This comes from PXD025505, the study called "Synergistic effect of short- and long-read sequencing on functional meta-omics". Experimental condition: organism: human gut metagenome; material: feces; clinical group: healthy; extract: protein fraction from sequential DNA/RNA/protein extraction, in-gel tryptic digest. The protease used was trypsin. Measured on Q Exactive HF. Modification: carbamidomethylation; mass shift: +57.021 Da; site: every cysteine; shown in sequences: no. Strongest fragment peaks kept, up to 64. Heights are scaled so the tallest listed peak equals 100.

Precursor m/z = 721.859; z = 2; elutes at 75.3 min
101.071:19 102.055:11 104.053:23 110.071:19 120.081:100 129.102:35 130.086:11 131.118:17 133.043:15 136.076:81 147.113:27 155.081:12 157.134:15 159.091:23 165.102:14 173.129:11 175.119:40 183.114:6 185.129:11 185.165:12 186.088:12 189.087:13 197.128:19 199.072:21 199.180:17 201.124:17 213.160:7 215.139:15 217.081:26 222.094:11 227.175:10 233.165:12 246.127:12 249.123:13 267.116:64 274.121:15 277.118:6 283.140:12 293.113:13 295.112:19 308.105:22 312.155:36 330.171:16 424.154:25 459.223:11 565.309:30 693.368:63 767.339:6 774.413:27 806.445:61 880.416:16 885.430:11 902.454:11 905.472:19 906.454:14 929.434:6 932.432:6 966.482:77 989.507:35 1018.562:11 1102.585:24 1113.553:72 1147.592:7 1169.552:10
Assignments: 175.119 y1 +R, 565.309 y4 +YNI, 693.368 y5 +Q, 806.445 y6 +I, 966.482 y7 +C, 1113.553 y8 +F, 217.081 b2 +ES, 199.072 b2-H2O, 312.155 b3-H2O, 459.223 b4-H2O, 102.055 a1, 189.087 a2, 173.129 internal SI-CO, 183.114 internal SI-H2O, 201.124 internal SI, 246.127 internal CI-CO, 274.121 internal CI, 308.105 internal FC, 101.071 immonium Q, 120.081 immonium F, 133.043 immonium C(cam), 136.076 immonium Y
Likeliest peptide: ESIFCIQYNIR
P(correct): 0.99
Formula: C64H99N17O19S; Monoisotopic mass: 1441.7024 Da; Backbone bonds with an ion: 7 of 10; Residues the ladder does not order: E1-S2, Y8-I10